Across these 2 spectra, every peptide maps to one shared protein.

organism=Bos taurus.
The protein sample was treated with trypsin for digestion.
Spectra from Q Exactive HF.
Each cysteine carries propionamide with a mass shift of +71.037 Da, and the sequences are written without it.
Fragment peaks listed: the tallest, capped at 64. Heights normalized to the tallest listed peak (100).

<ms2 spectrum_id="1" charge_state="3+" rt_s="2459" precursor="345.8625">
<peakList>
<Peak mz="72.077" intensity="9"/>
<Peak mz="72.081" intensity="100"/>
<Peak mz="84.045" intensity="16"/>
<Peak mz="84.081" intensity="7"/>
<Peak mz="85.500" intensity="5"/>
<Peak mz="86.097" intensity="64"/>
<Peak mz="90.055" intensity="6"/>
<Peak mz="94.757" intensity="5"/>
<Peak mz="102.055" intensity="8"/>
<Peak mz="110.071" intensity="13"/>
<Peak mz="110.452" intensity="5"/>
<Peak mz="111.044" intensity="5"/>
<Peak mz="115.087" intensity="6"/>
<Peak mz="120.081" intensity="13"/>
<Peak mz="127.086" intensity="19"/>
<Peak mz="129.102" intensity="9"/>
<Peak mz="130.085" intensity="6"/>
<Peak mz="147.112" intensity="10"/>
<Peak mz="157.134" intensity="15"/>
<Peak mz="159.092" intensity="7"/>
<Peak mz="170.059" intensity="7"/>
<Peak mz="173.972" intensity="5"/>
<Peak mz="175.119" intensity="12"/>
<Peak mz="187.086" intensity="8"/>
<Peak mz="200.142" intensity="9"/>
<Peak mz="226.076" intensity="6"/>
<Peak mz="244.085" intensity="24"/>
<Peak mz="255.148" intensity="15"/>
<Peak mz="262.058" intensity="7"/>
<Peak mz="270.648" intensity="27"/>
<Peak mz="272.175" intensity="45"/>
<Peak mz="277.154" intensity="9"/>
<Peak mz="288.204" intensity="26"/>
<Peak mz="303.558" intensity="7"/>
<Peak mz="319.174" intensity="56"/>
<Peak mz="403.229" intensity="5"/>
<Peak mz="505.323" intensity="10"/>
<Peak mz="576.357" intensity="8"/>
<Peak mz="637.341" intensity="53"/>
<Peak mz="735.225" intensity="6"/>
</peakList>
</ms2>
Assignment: VWIPHDLR
ID confidence: firm
Explained peaks: 72.081 imm V, 86.097 imm L/I, 110.071 imm H, 159.092 imm W, 175.119 y_1, 270.648 y_4++, 288.204 y_2, 319.174 y_5++, 403.229 y_3, 637.341 y_5

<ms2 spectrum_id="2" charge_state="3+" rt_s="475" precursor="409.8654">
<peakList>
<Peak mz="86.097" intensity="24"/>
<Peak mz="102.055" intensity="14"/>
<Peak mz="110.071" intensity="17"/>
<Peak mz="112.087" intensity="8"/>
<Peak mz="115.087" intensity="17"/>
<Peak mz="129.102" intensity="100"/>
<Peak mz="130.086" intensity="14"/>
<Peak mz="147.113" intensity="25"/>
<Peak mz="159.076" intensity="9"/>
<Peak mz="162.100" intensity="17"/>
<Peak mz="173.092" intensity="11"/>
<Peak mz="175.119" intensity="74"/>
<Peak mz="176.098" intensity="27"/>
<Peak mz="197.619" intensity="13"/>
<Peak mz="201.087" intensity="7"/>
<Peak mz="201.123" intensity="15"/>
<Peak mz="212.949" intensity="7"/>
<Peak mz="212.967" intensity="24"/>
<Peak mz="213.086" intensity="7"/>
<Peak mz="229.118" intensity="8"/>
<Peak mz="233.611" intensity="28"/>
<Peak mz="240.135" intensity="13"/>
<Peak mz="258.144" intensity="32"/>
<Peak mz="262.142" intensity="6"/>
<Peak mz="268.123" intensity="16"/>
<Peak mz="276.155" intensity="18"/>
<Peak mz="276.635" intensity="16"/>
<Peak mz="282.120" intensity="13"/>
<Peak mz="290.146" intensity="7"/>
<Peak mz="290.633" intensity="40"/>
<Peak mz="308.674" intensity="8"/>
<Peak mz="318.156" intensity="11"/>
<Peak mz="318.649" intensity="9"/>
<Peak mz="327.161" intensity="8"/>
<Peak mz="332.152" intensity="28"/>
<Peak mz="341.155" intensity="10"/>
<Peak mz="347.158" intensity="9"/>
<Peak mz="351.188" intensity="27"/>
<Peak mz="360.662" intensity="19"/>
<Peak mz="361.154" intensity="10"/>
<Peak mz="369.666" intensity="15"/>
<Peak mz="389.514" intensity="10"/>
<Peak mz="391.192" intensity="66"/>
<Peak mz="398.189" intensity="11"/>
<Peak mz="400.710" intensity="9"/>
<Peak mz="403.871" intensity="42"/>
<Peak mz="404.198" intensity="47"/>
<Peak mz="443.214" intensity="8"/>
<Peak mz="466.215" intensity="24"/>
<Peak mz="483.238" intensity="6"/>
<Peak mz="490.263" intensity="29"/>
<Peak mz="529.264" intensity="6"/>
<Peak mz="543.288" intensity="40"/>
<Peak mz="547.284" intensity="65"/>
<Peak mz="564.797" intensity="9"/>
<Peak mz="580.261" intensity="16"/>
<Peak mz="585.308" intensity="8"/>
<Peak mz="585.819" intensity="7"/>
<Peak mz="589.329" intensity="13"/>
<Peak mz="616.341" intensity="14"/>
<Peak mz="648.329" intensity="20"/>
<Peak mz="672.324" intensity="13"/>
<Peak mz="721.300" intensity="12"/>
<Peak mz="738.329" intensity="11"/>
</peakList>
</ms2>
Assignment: RGHDNTGVTDR
ID confidence: firm
Explained peaks: 110.071 imm H, 112.087 imm R-NH3, 159.076 internal TG, 175.119 y_1, 176.098 b_3++, 201.123 internal VT, 233.611 b_4++, 240.135 internal TGV-H2O, 258.144 internal TGV, 282.120 b_5-NH3++, 290.146 y_2, 290.633 b_5++, 332.152 b_6-H2O++, 341.155 b_6++, 351.188 b_3, 360.662 b_7-H2O++, 361.154 b_7-NH3++, 369.666 b_7++, 391.192 y_3, 466.215 b_4, 490.263 y_4, 547.284 y_5, 580.261 b_5, 648.329 y_6, 721.300 b_7-NH3, 738.329 b_7

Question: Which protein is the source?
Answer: Peroxisomal ATPase PEX1 (PEX1, E1BPU3).

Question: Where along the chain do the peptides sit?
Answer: VWIPHDLR (411-418), RGHDNTGVTDR (948-958).

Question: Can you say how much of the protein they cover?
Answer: The covered part amounts to 19 of 1281 residues (1%).